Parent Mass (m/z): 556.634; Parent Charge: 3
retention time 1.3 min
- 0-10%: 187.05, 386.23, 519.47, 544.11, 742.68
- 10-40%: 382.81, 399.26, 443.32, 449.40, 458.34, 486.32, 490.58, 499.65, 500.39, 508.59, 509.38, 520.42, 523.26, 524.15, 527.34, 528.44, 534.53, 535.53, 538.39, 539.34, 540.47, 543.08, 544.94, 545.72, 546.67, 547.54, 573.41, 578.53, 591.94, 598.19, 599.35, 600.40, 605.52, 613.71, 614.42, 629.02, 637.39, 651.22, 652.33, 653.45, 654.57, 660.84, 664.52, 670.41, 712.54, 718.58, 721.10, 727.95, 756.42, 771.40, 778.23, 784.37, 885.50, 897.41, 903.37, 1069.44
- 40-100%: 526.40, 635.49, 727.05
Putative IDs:
  LLDNAAADLAAISGQKP (prob. 99%)
Modifications: none
Share of listed intensity explained: 13%
Cleavages seen: 5 of 16
Precursor neutral mass: 1666.880 Da
Termini: one end was not made by the enzyme
Peak labels: {"y_8++": 386.23, "b_9++": 449.40, "y_10++": 500.39, "b_11++": 520.42, "b_7-H2O+": 651.22, "b_7-H2O+ iso1": 652.33, "y_8+": 771.40, "y_16++": 778.23, "b_8+": 784.37, "b_9+": 897.41}

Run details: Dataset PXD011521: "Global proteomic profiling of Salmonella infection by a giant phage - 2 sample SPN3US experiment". The digestion used trypsin. Recorded on LTQ Orbitrap Velos. Expect fragment mass errors of up to 0.5 m/z.